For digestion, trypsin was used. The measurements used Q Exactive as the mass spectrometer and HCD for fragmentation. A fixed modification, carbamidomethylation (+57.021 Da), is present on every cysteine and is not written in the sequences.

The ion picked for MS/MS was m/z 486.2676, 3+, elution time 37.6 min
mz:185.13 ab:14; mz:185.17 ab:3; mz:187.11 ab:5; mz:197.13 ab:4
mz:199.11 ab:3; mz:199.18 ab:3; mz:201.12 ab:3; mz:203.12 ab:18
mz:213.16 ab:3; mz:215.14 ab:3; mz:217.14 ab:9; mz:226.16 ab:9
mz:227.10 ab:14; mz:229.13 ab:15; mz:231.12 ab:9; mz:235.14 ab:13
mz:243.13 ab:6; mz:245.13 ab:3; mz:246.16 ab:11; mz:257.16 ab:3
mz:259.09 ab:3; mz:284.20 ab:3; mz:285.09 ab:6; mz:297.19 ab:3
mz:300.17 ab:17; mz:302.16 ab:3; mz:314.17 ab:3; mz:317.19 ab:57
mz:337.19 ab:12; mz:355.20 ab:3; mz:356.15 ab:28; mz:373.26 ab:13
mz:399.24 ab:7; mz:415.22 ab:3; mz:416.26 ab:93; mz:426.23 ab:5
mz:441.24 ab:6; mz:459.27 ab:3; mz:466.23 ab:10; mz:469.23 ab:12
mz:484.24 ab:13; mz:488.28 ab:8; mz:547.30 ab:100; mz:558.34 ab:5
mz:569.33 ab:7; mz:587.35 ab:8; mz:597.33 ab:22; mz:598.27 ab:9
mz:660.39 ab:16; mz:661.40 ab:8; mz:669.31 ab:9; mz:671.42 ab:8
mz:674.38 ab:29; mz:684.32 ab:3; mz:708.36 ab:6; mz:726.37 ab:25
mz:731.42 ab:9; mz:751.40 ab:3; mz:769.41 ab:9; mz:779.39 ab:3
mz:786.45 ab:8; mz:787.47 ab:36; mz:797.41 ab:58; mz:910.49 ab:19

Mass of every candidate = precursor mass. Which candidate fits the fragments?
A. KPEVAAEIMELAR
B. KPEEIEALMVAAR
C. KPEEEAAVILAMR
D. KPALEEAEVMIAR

Candidate B. Matches among the b and y ions: 4 for A, 13 for B, 4 for C and 3 for D.

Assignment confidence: very high, 99%
Assigned peaks:
246.16	y2
317.19	y3
416.26	y4
547.30	y5
660.39	y6
731.42	y7
226.16	b2
355.20	b3
484.24	b4
597.33	b5
726.37	b6
797.41	b7
910.49	b8
229.13	y2-NH3
300.17	y3-NH3
399.24	y4-NH3
337.19	b3-H2O
466.23	b4-H2O
708.36	b6-H2O
779.39	b7-H2O
569.33	a5
769.41	a7
185.13	int. AL
199.11	int. PE-CO
203.12	int. MV-CO
215.14	int. EI-CO
217.14	int. LM-CO
227.10	int. PE
231.12	int. MV
243.13	int. EI
245.13	int. LM
259.09	int. EE
302.16	int. MVA
314.17	int. IEA
356.15	int. PEE
469.23	int. PEEI
598.27	int. PEEIE
669.31	int. PEEIEA